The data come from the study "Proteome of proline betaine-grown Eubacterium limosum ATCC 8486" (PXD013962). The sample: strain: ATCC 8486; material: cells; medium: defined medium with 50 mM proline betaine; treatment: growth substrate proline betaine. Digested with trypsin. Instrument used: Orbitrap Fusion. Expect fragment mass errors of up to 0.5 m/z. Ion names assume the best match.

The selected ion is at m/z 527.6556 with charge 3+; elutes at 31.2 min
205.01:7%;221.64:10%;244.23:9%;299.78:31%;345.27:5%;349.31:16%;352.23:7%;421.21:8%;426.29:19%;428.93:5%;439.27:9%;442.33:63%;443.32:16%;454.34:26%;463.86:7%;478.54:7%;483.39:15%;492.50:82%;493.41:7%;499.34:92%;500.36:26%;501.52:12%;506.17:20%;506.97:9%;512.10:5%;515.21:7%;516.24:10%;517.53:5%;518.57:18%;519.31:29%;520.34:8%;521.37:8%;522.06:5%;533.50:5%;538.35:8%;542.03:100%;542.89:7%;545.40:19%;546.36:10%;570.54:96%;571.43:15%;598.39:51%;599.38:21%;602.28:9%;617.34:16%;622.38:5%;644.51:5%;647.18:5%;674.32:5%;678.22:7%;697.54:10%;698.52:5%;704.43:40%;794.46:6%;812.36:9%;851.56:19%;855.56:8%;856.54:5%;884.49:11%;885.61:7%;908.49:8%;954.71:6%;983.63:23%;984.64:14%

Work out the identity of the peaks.
345.27 -> y3; 442.33 -> y4; 221.64 -> y4²⁺; 499.34 -> y5; 598.39 -> y6; 299.78 -> y6²⁺; 697.54 -> y7; 349.31 -> y7²⁺; 454.34 -> y9²⁺; 519.31 -> y10²⁺; 545.40 -> b5; 674.32 -> b6; 884.49 -> b8; 983.63 -> b9; 492.50 -> b9²⁺; 542.03 -> b10²⁺; 570.54 -> b11²⁺; 483.39 -> b9-H2O²⁺; 443.32 -> y4 M+1; 500.36 -> y5 M+1; 599.38 -> y6 M+1; 698.52 -> y7 M+1; 885.61 -> b8 M+1; 984.64 -> b9 M+1

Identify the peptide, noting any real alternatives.
KLFGVEPLVVGPGIR (0.99)

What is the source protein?
Type III pantothenate kinase (coaX, A0AAC9QTH8), residues 79 to 93.